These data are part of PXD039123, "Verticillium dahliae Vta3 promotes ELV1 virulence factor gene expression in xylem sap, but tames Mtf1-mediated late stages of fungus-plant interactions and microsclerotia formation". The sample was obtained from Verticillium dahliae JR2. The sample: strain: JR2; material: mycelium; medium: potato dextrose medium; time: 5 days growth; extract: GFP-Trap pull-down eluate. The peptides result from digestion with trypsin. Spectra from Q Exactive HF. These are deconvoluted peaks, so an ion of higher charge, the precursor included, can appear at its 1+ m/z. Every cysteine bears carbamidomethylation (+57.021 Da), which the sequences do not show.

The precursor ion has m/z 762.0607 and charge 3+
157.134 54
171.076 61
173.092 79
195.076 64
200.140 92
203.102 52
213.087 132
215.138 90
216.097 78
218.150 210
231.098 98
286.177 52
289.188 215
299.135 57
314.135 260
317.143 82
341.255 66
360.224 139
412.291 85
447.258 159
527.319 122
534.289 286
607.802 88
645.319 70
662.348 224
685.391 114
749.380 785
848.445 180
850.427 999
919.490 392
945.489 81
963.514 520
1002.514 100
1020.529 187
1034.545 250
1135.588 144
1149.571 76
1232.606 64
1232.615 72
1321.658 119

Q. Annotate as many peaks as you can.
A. y2 +AK at 218.150; y3 +A at 289.188; y4 +A at 360.224; y5 +S at 447.258; y6 +S at 534.289; y7 +Q at 662.348; y8 +S at 749.380; y9 +T at 850.427; y10 +L at 963.514; y11 +A at 1034.545; y12 +T at 1135.588; b3 +KVL at 341.255; b4 +A at 412.291; b5 +D at 527.319; b7 +GT at 685.391; b8 +Y at 848.445; b9 +A at 919.490; b10 +T at 1020.529; b11 +E at 1149.571; b13 +TA at 1321.658; y2-H2O at 200.140; y7-NH3 at 645.319; y10-H2O at 945.489; b10-H2O at 1002.514; b12-H2O at 1232.615; AT internal at 173.092; TE-CO internal at 203.102; TE-H2O internal at 213.087; LT internal at 215.138; SQ internal at 216.097; TE internal at 231.098; TAL internal at 286.177; TSQ-H2O internal at 299.135; TSQ internal at 317.143

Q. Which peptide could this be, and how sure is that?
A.
- KVLADGTYATETALTSQSSAAAK 0.99

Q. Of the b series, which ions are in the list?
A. b3, b4, b5, b7, b8, b9, b10, b11 and b13.

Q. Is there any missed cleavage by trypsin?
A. No cut occurred after K1, so the count is 1.

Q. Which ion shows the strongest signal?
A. m/z 850.427: y9, the last 9 residues (TSQSSAAAK), charge 1+.

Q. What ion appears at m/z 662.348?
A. What appears at m/z 662.348 is y7, namely the last 7 residues (QSSAAAK), charge 1+.